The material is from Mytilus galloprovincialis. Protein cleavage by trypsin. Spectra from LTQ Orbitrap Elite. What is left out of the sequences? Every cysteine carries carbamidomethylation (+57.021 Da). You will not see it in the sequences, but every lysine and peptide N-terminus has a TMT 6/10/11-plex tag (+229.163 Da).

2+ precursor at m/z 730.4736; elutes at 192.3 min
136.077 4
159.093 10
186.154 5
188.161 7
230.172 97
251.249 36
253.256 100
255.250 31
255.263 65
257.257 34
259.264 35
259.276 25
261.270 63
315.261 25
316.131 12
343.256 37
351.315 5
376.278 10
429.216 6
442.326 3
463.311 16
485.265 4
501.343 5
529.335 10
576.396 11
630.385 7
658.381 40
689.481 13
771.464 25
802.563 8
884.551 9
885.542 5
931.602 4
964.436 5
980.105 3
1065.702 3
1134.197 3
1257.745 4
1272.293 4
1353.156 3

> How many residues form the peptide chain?
8 residues.

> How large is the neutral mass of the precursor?
The m/z less the proton mass (1.00728), all multiplied by 2, is 1458.933 Da.

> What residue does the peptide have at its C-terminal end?
K (lysine).

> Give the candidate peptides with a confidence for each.
LWELLLSK
Confidence: 99%
Competing matches: -

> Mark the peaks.
376.278 y1, 463.311 y2, 576.396 y3, 689.481 y4, 802.563 y5, 931.602 y6, 343.256 b1, 529.335 b2, 658.381 b3, 771.464 b4, 884.551 b5, 315.261 a1, 501.343 a2, 630.385 a3, 429.216 internal-WEL, 159.093 imm. W, 230.172 whole tag

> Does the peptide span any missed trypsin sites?
Zero missed sites.